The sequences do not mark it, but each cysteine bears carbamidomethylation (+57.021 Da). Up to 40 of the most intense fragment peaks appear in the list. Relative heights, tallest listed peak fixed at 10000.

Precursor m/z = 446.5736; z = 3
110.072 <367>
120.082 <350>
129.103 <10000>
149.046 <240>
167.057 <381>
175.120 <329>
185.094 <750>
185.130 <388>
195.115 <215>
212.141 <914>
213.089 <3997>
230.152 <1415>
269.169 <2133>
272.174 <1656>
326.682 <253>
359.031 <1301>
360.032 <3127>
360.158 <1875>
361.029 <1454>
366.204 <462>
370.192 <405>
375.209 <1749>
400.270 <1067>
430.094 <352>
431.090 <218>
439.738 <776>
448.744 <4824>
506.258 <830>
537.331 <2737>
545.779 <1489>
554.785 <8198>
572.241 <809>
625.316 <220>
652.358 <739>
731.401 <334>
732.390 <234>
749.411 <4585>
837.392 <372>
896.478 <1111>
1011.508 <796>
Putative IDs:
#1 TKPDFPDHKPR (0.99)
Error: +7.6 ppm
Explained intensity: 71%
Organism: Homo sapiens
Neutral mass: 1336.699 Da
Interpreted peaks: 110.07 imm(H); 120.08 imm(F); 175.12 y1; 185.09 internal PD-CO; 212.14 b2-H2O; 213.09 internal PD; 230.15 b2; 269.17 y4²⁺; 272.17 y2; 326.68 y5²⁺; 360.16 internal PDF; 366.20 y6-H2O²⁺; 370.19 y9³⁺; 375.21 y6²⁺; 400.27 y3; 439.74 y7-H2O²⁺; 448.74 y7²⁺; 506.26 y8²⁺; 537.33 y4; 545.78 y9-H2O²⁺; 554.79 y9²⁺; 572.24 internal PDFPD; 652.36 y5; 731.40 y6-H2O; 732.39 y6-NH3; 749.41 y6; 896.48 y7; 1011.51 y8

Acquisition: Sampled organism(s): Homo sapiens. Proteins were proteolysed with trypsin. Fragmentation was done with HCD.